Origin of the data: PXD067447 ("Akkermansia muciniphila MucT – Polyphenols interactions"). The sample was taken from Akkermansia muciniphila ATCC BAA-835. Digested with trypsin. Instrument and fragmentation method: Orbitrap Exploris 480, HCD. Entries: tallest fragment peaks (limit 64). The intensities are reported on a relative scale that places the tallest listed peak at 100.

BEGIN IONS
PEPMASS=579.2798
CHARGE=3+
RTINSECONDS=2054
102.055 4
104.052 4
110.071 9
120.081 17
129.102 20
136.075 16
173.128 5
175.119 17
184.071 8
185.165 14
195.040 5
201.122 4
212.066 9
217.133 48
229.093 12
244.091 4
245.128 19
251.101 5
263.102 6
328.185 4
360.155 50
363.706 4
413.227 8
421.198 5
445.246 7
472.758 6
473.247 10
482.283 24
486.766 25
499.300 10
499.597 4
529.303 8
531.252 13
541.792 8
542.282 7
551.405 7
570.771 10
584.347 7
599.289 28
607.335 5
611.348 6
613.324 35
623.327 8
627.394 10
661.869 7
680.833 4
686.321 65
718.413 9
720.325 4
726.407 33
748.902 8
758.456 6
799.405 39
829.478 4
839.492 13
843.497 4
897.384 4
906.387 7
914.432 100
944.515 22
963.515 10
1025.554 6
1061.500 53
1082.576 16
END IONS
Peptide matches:
1. NNFDYGGEILMGHLR - 99%
Theoretical neutral mass: 1734.8148 Da
Error: +1.6 ppm
Matched intensity: 26%
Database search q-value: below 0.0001
Residues the ladder does not order: G7-E8, G12-L14
Explained peaks:
102.055 → imm(E)
104.052 → imm(M)
110.071 → imm(H)
120.081 → imm(F)
136.075 → imm(Y)
175.119 → y1
212.066 → b2-NH3
229.093 → b2
244.091 → int(GGE)
363.706 → y6++
482.283 → y4
541.792 → y10++
613.324 → y5
623.327 → y11++
680.833 → y12++
726.407 → y6
839.492 → y7
1025.554 → y9
1082.576 → y10